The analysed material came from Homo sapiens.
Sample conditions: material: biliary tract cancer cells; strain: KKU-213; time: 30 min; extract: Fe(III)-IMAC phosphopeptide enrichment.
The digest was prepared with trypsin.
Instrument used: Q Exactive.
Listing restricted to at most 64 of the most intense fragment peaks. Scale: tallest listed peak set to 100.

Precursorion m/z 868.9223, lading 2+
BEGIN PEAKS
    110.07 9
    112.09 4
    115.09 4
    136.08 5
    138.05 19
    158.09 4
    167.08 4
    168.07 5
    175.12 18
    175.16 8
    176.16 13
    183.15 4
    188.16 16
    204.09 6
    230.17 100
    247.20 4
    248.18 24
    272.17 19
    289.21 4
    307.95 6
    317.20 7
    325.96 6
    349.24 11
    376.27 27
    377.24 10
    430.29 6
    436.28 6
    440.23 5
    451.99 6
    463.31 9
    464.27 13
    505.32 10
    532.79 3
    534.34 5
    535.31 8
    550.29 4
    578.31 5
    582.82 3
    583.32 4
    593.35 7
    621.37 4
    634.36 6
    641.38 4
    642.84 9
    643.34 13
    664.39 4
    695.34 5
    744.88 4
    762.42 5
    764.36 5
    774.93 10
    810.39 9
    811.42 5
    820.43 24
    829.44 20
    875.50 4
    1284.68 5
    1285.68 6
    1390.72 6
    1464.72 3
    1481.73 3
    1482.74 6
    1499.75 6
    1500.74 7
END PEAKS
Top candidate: [TMT6plex]-FSAC[Carbamidomethyl]S[Phospho]LQEEK[TMT6plex]
P(correct): 99%
Also possible: -
Modified residues: a TMT 6/10/11-plex tag on the N-terminus, carbamidomethylation on C4, phosphorylation on S5 and a TMT 6/10/11-plex tag on K10
Calculated mass: 1735.8258 Da
Error: +2.5 ppm
Bond coverage: 9 of 9
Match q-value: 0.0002
Protein: Hyccin (HYCC1, Q9BYI3)
Location: 481-490
Marked peaks: 230.17 tag ion; 349.24 a1; 376.27 y1; 377.24 b1; 436.28 a2; 464.27 b2; 505.32 y2; 535.31 b3; 634.36 y3; 695.34 b4; 762.42 y4; 764.36 b5-H3PO4; 875.50 y5